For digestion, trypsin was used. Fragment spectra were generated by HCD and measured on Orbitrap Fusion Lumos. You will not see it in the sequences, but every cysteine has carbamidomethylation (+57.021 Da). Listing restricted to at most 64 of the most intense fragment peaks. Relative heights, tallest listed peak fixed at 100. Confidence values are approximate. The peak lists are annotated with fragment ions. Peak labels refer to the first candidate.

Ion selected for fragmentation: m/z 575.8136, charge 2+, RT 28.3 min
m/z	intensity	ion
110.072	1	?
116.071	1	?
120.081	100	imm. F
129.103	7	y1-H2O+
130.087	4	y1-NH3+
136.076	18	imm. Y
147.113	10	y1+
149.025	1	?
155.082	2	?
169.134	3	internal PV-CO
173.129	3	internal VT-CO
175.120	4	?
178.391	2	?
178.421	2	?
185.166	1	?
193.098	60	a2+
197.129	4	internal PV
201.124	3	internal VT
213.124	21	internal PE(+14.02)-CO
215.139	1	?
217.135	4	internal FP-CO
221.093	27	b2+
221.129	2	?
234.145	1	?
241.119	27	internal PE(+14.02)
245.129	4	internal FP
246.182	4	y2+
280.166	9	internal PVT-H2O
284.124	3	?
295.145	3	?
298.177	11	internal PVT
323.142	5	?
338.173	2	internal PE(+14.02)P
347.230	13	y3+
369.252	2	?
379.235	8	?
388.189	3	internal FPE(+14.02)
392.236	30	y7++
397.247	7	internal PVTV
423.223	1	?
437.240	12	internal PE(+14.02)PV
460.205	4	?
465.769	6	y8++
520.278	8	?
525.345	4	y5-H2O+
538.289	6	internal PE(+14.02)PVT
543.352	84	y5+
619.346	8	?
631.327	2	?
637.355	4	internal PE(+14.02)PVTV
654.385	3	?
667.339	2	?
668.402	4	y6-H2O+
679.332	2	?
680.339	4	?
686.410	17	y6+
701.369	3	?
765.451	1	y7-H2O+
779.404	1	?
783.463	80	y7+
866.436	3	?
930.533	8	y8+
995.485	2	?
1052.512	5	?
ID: GYFPE(+14.02)PVTVK
Conf.: high, 90%
Theoretical neutral mass: 1149.6070 Da | Bonds covered: 7 of 9 | Precursor neutral mass: 1149.613 Da